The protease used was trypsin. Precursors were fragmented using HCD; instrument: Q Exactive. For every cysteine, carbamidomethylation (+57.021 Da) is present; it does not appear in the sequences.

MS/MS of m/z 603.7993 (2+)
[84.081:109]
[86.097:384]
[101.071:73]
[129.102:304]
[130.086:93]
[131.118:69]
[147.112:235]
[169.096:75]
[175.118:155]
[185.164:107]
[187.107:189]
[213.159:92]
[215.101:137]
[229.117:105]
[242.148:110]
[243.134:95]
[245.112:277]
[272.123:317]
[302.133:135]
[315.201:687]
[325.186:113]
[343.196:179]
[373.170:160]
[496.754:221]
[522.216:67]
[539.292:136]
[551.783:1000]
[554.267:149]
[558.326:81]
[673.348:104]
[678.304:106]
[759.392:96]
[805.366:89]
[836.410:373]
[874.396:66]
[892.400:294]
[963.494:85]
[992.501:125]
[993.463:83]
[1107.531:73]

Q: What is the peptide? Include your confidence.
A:
- VDGVYDKDPAK: 90%

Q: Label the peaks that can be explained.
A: [(147.11, "y1"), (315.20, "y3"), (558.33, "y5"), (673.35, "y6"), (836.41, "y7"), (992.50, "y9"), (496.75, "y9²⁺"), (1107.53, "y10"), (554.27, "y10²⁺"), (215.10, "b2"), (272.12, "b3"), (892.40, "b8"), (129.10, "y1-H2O"), (130.09, "y1-NH3"), (874.40, "b8-H2O"), (187.11, "a2"), (169.10, "int. PA"), (522.22, "int. YDKD"), (84.08, "imm K-NH3")]

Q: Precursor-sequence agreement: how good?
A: The calculated m/z comes out at 603.8037, for an error of -7.3 ppm.

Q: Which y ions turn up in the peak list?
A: y1, y3, y5, y6, y7, y9 and y10.

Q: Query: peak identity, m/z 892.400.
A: That peak, m/z 892.400, is b8: the first 8 residues (VDGVYDKD), charge 1+.

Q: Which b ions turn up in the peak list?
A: b2, b3 and b8.